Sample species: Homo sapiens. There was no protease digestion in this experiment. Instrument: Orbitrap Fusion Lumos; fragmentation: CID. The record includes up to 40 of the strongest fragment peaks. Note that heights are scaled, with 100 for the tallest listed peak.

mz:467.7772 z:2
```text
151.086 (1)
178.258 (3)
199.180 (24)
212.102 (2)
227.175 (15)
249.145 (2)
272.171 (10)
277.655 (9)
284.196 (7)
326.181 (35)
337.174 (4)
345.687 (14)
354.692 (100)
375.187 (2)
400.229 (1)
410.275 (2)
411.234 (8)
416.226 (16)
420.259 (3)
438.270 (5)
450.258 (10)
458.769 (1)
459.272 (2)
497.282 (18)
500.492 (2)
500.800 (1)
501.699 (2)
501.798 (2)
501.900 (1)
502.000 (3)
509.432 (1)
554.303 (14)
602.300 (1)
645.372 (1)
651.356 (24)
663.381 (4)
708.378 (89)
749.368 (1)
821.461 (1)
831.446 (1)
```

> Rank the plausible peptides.
ILGPPGPRGA
Probability correct: 90%
Alternative assignments: LVAGPPQPR [5%]
Different peptides fit this precursor.

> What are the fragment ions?
400.229 (y4); 554.303 (y6); 277.655 (y6^2); 651.356 (y7); 326.181 (y7^2); 708.378 (y8); 354.692 (y8^2); 821.461 (y9); 411.234 (y9^2); 227.175 (b2); 284.196 (b3); 199.180 (a2); 458.769 (parent-H2O^2)